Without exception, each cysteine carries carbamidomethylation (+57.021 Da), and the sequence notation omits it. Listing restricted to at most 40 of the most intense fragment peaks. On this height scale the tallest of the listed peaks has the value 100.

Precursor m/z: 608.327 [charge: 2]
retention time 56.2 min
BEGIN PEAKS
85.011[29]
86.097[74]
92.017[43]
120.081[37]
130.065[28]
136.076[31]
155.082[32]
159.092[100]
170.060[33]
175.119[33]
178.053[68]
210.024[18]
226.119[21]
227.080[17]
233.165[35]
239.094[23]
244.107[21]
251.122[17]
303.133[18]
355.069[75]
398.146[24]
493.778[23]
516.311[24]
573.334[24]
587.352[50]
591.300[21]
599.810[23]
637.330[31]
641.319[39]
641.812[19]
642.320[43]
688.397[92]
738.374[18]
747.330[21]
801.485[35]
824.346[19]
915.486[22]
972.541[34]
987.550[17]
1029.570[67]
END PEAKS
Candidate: WGGNLTAVIER
Reliability: 99%
Not ruled out: none
Modified residues: none
Explained intensity: 41%
Bond coverage: 7 of 10
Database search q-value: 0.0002
Protein's organism: Synechocystis sp.
Explained peaks:
175.119,y1
516.311,y4
587.352,y5
688.397,y6
801.485,y7
972.541,y9
1029.570,y10
244.107,b2
398.146,b4-NH3
599.810,precursor-NH3^2+
86.097,Imm-L/I
159.092,Imm-W

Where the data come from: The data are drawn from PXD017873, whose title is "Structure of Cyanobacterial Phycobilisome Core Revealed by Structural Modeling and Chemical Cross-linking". The sample is from Synechocystis sp. PCC 6803 substr. GT-S. Experimental condition: treatment: BS3 chemical cross-linking. enzyme=trypsin. Instrument of acquisition: Q Exactive HF.